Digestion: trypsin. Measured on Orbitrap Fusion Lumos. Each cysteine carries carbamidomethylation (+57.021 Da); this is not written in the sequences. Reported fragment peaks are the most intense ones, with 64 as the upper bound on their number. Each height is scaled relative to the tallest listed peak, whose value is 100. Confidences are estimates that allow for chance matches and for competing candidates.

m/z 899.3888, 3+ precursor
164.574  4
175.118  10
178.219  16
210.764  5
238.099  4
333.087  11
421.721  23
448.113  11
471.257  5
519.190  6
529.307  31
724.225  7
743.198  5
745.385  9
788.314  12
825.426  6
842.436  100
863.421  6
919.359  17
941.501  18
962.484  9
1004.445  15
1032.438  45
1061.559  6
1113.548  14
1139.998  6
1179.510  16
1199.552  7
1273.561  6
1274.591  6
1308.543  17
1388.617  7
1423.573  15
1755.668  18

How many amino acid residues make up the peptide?
The peptide is 23 residues long.

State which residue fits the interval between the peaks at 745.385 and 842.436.
The observed gap, 97.051, agrees with the residue mass of proline (P), 97.053.

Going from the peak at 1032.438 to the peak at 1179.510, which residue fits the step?
The match is phenylalanine (F): gap 147.072, residue mass 147.068.

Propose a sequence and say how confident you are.
DSAQRDDMIFEDCGDVPSEPKER [almost certain, 99%]

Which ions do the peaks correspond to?
175.118 y1; 333.087 int(DCG); 421.721 y7^2; 448.113 int(DCGD); 471.257 y8^2; 529.307 y4; 745.385 y6; 788.314 b7; 842.436 y7; 919.359 b8; 941.501 y8; 1004.445 a9; 1032.438 b9; 1113.548 y10; 1179.510 b10; 1308.543 b11; 1388.617 y12; 1423.573 b12; 1755.668 b15

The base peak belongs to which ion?
What appears at m/z 842.436 is y7, namely the last 7 residues (PSEPKER), charge 1+.

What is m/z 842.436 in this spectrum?
At m/z 842.436 the ion is y7, which denotes the last 7 residues (PSEPKER), charge 1+.

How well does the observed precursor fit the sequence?
Calculation gives m/z 899.3903, hence an error of -1.6 ppm.

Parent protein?
Sodium/potassium-transporting ATPase subunit beta-1 (ATP1B1, P05026), residues 114 to 136.